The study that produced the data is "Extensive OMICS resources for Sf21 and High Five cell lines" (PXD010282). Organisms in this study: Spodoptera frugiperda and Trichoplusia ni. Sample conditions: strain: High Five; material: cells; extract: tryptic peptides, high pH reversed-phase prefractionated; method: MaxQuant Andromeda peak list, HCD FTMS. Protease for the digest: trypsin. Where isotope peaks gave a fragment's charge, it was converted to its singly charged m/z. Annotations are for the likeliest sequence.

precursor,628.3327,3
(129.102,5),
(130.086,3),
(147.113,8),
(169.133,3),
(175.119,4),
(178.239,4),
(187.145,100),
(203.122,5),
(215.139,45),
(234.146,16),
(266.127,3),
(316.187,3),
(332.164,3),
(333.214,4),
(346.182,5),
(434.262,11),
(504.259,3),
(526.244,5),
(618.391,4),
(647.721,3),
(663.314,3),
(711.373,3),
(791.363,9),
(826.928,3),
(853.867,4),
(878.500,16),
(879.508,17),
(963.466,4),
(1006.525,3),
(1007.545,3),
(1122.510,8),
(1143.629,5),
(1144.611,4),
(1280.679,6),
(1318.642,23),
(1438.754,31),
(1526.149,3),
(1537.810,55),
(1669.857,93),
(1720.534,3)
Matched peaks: y1 at 147.113; y2 at 234.146; y3 at 333.214; y4 at 434.262; y8 at 878.500; y10 at 1143.629; y11 at 1280.679; y13 at 1438.754; y14 at 1537.810; b2 at 215.139; b3 at 346.182; y1-H2O at 129.102; y1-NH3 at 130.086; y3-NH3 at 316.187; b12-H2O at 1318.642; a2 at 187.145; internal-HQ at 266.127; internal-PYA at 332.164; internal-HQPY at 526.244; y8 13C at 879.508
Matches:
* TLMVGTHHQPYALTVSK (confidence 99%)
Modifications: none; Molecular formula: C84H135N23O24S; Matched intensity: 68%; Bond coverage: 10 of 16; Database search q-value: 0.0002; Residues whose order the peaks leave open: T1-L2, G5-T6, H8-Q9, P10-L13